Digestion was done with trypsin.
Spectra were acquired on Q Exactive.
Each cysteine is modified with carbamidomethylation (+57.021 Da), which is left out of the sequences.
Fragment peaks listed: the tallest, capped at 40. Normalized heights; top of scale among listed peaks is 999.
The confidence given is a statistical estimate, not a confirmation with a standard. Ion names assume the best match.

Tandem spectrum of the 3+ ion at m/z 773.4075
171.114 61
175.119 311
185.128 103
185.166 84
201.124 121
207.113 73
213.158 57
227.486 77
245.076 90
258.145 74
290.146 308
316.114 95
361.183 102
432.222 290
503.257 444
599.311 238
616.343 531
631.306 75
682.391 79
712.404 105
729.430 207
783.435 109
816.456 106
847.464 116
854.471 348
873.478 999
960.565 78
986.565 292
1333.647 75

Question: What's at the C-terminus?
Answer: R, that is, arginine.

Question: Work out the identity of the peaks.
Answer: 171.114 is int. AV; 175.119 is y1; 185.128 is int. LA; 185.166 is int. VL-CO; 201.124 is int. SL; 213.158 is int. VL; 245.076 is int. DE; 258.145 is int. LGS; 290.146 is y2; 316.114 is int. DEA; 361.183 is y3; 432.222 is y4; 503.257 is y5; 599.311 is b6; 616.343 is y6; 631.306 is b12²⁺; 712.404 is b7; 729.430 is y7; 783.435 is b8; 816.456 is y8; 854.471 is b9; 873.478 is y9; 986.565 is y10

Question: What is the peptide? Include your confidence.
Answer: KDGQAVLAAYDEALGSLLAAAN(deam)R
Certainty: 99%

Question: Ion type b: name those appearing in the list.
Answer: b6, b7, b8, b9 and b12.

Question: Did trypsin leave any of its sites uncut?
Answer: The count is 1, after K1.

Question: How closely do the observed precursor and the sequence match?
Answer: +4.0 ppm, based on a calculated m/z of 773.4044.